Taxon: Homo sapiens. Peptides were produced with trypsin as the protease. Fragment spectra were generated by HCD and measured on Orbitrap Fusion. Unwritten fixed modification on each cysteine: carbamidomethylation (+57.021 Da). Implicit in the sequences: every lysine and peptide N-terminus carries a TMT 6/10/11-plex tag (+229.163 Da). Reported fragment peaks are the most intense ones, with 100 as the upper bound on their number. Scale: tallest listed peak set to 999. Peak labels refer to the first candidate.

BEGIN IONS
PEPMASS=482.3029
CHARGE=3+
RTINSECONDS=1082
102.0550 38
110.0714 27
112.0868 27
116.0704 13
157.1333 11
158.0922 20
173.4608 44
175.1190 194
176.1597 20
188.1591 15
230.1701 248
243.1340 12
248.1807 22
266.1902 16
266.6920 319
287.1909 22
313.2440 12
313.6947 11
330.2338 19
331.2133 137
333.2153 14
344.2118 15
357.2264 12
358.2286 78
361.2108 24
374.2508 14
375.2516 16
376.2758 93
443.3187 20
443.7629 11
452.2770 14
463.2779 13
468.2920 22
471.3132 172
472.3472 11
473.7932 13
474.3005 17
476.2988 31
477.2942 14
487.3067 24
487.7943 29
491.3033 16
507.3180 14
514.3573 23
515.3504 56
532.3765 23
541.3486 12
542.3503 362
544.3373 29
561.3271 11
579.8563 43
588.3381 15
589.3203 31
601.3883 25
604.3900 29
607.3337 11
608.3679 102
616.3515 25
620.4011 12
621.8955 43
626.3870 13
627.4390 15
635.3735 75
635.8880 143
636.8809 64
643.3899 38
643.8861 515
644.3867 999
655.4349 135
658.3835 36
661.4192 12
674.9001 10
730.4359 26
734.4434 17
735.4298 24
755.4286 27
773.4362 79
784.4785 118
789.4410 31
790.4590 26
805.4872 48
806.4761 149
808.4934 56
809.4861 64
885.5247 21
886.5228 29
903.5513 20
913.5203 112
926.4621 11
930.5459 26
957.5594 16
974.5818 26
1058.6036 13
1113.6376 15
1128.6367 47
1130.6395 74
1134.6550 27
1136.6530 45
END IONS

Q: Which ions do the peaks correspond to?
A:
175.1190,y1
532.3765,y2
266.6920,y2++
661.4192,y3
331.2133,y3++
790.4590,y4
903.5513,y5
452.2770,y5++
974.5818,y6
487.7943,y6++
544.3373,y7++
579.8563,y8++
287.1909,b1
358.2286,b2
471.3132,b3
542.3503,b4
655.4349,b5
784.4785,b6
913.5203,b7
635.8880,b8++
158.0922,y1-NH3
515.3504,y2-NH3
644.3867,y3-NH3
773.4362,y4-NH3
886.5228,y5-NH3
443.7629,y5-NH3++
957.5594,y6-NH3
330.2338,a2
443.3187,a3
514.3573,a4
627.4390,a5
885.5247,a7
476.2988,prec-H2O+++
243.1340,int(LE)
487.3067,int(EK)
616.3515,int(EEK)
102.0550,imm E
112.0868,imm R-NH3
230.1701,tag ion

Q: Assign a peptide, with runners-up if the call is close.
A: GALALEEKR
Confidence: very strong, 99%

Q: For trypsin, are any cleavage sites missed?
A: 1 skipped, after K8.

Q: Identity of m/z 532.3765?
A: m/z 532.3765 is assigned as y2, that is, the last 2 residues (KR), charge 1+.

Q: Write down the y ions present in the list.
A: y1, y2, y3, y4, y5, y6, y7 and y8.